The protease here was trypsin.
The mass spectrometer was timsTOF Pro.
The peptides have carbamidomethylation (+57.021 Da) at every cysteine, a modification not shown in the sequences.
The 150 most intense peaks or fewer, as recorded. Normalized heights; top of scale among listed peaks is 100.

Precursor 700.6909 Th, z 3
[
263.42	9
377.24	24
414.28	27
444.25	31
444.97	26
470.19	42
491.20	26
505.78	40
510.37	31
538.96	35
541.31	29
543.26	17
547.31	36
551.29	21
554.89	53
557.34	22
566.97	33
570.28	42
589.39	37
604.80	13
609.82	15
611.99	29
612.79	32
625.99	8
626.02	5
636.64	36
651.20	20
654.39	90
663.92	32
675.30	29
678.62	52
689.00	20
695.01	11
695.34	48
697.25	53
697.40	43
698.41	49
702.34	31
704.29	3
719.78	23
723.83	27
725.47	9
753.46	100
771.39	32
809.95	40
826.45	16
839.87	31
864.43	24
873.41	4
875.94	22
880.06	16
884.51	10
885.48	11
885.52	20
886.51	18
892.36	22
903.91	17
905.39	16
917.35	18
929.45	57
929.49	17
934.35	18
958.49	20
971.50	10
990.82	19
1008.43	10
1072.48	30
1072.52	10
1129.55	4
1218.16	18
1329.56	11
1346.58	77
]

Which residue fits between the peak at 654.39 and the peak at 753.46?
A difference of 99.07 is observed; it matches valine (V), residue mass 99.07.

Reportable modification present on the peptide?
No modification to report.

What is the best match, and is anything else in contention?
  RLDGVIVMSGDMEPWGIPK [very strong, 99%]

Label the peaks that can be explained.
753.46 -> b7, 654.39 -> b6, 697.40 -> y6, 505.78 -> b10-H2O 2+, 771.39 -> y14-H2O 2+, 702.34 -> b13 2+, 541.31 -> b5, 723.83 -> y13 2+, 414.28 -> y4, 377.24 -> b7 2+, 826.45 -> y7, 695.01 -> p-NH3 3+, 884.51 -> b8, 1072.52 -> y9, 725.47 -> a7, 1129.55 -> y10

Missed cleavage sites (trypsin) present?
1 altogether: after R1.

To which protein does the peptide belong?
Uncharacterized oxidoreductase YNL181W (PBR1, P53878), residues 136 to 154.